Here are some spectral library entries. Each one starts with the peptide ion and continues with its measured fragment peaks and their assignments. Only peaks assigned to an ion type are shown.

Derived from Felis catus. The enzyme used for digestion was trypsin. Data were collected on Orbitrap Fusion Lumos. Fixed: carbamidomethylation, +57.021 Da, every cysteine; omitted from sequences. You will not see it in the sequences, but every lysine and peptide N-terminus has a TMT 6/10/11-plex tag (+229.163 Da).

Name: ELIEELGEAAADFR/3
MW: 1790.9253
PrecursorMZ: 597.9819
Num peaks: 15
102.055 23 immonium E
120.080 29 immonium F
175.118 10 y1
230.169 22 whole tag
322.186 77 y2
359.211 11 b1
472.296 31 b2
508.250 17 y4
579.288 30 y5
585.378 32 b3
650.324 31 y6
714.422 46 b4
836.388 37 y8
843.464 100 b5
1013.573 13 b7
Confidence in the match: near certain

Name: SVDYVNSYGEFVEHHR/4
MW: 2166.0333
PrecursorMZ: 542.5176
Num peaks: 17
110.071 13 immonium H
120.080 20 immonium F
136.075 55 immonium Y
175.118 19 y1
230.169 25 whole tag
312.177 14 y2
449.236 16 y3
505.743 19 y8 2+
531.296 100 b3
578.276 25 y4
587.274 13 y9 2+
666.366 14 a4
677.345 20 y5
694.359 82 b4
793.426 12 b5
824.414 18 y6
1010.476 30 y8
Confidence in the match: near certain

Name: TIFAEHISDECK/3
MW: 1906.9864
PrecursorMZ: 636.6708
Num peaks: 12
110.071 52 immonium H
230.169 71 whole tag
376.275 91 y1
464.757 32 b6 2+
536.305 14 y2
591.369 16 b3
662.407 21 b4
665.347 11 y3
780.375 13 y4
791.448 100 b5
867.405 49 y5
980.488 17 y6
Confidence in the match: near certain

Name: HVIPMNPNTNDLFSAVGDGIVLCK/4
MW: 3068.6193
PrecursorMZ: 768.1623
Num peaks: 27
110.071 9 immonium H
120.080 19 immonium F
212.103 6 int NP
230.169 24 whole tag
325.198 7 y3 2+
343.142 8 int PMN
367.229 12 b1
376.275 45 y1
466.297 36 b2
536.305 89 y2
542.219 11 int PNTND
579.380 100 b3
649.389 78 y3
723.356 15 b11-NH3 2+
731.868 36 b11 2+
748.457 68 y4
779.894 9 b12-NH3 2+
788.408 17 b12 2+
807.471 14 b5
861.939 9 b13 2+
896.454 11 b14-H2O 2+
896.953 15 b14-NH3 2+
918.562 7 y6
921.515 51 b6
931.973 8 b15-H2O 2+
1090.609 10 y8
1132.607 5 b8
Confidence in the match: near certain